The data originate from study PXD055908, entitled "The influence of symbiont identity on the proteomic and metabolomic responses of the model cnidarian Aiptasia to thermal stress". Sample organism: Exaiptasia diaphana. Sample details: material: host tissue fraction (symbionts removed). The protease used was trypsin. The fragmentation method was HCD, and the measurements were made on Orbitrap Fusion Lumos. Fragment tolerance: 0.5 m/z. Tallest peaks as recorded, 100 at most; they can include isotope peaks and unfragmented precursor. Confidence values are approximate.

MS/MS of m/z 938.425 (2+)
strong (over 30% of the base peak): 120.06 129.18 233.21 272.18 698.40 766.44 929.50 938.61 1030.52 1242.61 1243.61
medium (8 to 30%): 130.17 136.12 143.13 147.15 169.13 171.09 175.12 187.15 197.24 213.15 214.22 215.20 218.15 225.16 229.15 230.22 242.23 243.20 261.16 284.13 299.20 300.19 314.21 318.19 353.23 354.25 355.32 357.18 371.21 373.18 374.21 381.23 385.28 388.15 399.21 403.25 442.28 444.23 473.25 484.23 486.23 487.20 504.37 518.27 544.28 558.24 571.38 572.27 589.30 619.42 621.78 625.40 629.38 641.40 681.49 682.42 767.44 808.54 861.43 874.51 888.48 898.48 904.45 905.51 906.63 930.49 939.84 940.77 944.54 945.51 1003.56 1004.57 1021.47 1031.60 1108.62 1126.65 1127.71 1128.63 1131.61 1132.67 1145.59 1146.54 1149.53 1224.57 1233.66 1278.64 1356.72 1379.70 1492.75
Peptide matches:
1) FIGSDNPDTYFTDVER	99%
Modified residues: none | Chemical formula: C83H118N20O30 | Explained intensity: 32% | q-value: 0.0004 | Neutral mass: 1874.835 Da
Matched peaks:
Imm-Y	136.12
y1	175.12
a2	233.21
b2	261.16
b3-H2O	300.19
b3	318.19
y3-H2O	385.28
y3	403.25
y4	518.27
y5	619.42
y10 2+	621.78
y6	766.44
y6 isotope	767.44
y14 2+	808.54
y8	1030.52
y8 isotope	1031.60
y9	1145.59
y9 isotope	1146.54
y10-H2O	1224.57
y10	1242.61
y10 isotope	1243.61
y11	1356.72